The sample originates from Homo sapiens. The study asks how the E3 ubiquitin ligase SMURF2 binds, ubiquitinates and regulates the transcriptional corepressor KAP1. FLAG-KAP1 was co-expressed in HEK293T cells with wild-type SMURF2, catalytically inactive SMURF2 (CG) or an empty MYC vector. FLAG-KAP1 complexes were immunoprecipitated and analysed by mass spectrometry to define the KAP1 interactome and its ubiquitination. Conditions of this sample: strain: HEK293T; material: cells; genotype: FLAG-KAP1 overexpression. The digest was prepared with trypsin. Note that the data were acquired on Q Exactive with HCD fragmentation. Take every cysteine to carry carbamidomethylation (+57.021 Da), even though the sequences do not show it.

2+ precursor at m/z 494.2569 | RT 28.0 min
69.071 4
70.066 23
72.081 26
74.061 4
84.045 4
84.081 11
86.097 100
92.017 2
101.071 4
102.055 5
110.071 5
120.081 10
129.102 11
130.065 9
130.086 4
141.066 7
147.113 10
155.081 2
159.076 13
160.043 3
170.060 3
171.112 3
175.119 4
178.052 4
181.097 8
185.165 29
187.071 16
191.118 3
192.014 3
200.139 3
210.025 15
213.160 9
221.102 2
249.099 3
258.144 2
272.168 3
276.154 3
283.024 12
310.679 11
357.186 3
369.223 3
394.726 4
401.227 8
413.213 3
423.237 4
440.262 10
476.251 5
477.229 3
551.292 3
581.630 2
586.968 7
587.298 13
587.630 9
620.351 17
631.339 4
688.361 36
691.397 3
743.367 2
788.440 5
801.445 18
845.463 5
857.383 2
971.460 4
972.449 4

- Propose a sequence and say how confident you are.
  1. GEIGNQLEK - 98%

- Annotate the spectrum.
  [(86.097, "immonium L/I"), (688.361, "y6"), (801.445, "y7"), (187.071, "b2"), (159.076, "a2"), (129.102, "y1-H2O"), (84.081, "immonium K-NH3"), (147.113, "y1"), (401.227, "y7^2+"), (102.055, "immonium E"), (101.071, "immonium Q"), (631.339, "y5"), (84.045, "immonium E-H2O"), (130.086, "y1-NH3"), (413.213, "internal IGNQ"), (276.154, "y2"), (258.144, "y2-H2O")]

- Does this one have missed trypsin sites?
  No site was missed.

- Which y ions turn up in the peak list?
  y1, y2, y5, y6 and y7.